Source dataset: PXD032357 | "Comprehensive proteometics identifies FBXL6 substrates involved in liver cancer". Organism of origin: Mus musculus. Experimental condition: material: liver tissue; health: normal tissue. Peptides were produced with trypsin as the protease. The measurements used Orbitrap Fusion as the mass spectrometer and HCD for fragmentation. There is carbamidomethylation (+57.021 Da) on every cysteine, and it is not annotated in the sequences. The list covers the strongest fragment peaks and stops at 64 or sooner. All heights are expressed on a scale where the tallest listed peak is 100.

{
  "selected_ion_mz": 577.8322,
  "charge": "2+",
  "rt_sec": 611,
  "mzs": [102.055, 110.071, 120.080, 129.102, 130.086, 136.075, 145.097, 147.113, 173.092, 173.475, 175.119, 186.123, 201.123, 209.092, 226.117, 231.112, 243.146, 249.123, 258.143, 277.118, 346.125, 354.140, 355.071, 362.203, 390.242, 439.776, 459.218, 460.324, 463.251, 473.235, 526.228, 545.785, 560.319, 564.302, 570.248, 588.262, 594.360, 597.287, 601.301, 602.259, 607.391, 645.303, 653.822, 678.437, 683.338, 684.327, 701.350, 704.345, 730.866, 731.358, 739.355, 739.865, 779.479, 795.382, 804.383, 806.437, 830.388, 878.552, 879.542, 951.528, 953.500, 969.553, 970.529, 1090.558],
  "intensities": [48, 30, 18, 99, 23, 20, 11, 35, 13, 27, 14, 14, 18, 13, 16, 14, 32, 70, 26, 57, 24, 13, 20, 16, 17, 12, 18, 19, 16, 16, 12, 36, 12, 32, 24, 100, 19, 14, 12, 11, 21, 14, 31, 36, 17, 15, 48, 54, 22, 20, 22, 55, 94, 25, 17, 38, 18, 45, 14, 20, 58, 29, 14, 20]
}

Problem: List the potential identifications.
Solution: EFVTAFKKGK
ID confidence: 99%

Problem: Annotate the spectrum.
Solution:
a1	102.055
immonium F	120.080
y1-H2O	129.102
y1-NH3	130.086
y1	147.113
y2-H2O	186.123
a2	249.123
b2	277.118
y7^2+	390.242
y8^2+	439.776
y4	460.324
y5	607.391
y7	779.479
y8	878.552
b8	951.528

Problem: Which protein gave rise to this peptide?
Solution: Protein disulfide-isomerase A4 (Pdia4, P08003), residues 493 to 502.

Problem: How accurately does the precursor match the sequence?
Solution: Error +0.3 ppm vs. calculated m/z 577.8320.

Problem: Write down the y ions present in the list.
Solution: y1, y4, y5, y7 and y8.